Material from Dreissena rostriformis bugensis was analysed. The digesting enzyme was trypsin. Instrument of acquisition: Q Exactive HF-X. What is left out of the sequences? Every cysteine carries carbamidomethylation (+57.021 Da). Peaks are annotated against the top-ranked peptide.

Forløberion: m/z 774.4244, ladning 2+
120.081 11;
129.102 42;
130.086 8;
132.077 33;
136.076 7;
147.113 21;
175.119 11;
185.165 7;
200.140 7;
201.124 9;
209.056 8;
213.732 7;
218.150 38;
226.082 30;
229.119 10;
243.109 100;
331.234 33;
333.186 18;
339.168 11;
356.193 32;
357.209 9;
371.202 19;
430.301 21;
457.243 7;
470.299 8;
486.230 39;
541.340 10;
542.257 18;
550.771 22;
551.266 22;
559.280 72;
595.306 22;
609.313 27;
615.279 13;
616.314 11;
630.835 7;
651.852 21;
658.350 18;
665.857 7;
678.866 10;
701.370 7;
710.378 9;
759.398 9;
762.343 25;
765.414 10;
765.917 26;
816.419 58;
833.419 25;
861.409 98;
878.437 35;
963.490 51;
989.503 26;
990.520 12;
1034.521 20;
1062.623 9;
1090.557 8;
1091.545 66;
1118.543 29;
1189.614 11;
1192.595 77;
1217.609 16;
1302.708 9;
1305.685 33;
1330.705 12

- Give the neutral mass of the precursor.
  Applying (m/z − 1.00728) × 2 yields 1546.834 Da.

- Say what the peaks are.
  120.081	imm. F
129.102	y1-H2O
130.086	y1-NH3
147.113	y1
200.140	y2-H2O
201.124	y2-NH3
218.150	y2
331.234	y3
371.202	b3
430.301	y4
470.299	internal-KEVL
486.230	b4
541.340	y5-H2O
550.771	b9-H2O²⁺
551.266	b9-NH3²⁺
609.313	b10²⁺
615.279	b5
665.857	b11²⁺
701.370	b12²⁺
762.343	b6
765.414	prec-H2O²⁺
765.917	prec-NH3²⁺
833.419	a7
861.409	b7
989.503	b8
1062.623	y9
1090.557	a9
1118.543	b9
1189.614	a10
1217.609	b10
1302.708	a11
1330.705	b11

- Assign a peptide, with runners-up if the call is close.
  RVDDEFVKEVLAK
Posterior probability: 0.99

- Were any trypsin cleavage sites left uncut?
  2 found, after R1 and K8.